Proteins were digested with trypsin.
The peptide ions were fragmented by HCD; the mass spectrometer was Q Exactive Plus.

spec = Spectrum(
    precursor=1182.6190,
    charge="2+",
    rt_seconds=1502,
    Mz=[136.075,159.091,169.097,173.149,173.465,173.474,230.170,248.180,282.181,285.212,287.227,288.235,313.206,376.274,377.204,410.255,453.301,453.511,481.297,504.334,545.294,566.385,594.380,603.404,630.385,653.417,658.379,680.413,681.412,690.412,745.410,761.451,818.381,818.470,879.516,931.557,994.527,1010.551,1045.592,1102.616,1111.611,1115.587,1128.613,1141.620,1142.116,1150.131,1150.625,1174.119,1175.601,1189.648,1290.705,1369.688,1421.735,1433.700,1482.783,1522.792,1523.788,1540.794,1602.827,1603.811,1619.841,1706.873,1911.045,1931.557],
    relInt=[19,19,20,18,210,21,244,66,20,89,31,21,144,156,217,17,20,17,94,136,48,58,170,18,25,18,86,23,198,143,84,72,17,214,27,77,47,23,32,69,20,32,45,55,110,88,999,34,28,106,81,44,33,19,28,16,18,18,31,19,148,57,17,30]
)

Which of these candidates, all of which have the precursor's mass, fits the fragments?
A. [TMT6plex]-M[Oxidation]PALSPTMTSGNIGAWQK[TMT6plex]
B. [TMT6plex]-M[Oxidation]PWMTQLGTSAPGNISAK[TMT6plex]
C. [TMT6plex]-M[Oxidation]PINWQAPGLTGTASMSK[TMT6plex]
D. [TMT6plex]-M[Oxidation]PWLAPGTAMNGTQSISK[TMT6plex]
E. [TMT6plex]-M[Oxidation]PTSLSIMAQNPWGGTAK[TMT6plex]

Answer: A ([TMT6plex]-M[Oxidation]PALSPTMTSGNIGAWQK[TMT6plex]).

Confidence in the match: 0.99
Peak identities:
  376.274 y1
  504.334 y2
  690.412 y3
  761.451 y4
  818.470 y5
  931.557 y6
  1045.592 y7
  1102.616 y8
  1189.648 y9
  1290.705 y10
  1421.735 y11
  1522.792 y12
  1619.841 y13
  1706.873 y14
  994.527 y17 2+
  377.204 b1
  545.294 b3
  658.379 b4
  745.410 b5
  1175.601 b9
  1433.700 b12
  1603.811 b14
  1602.827 y13-NH3
  481.297 b3-CH4SO
  594.380 b4-CH4SO
  681.412 b5-CH4SO
  879.516 b7-CH4SO
  1010.551 b8-CH4SO
  1369.688 b12-CH4SO
  1482.783 b13-CH4SO
  630.385 a4
  1150.625 precursor-CH4SO 2+
  1174.119 precursor-NH3 2+
  282.181 PAL internal
  159.091 imm. W
  230.170 whole tag
  1523.788 y12 M+1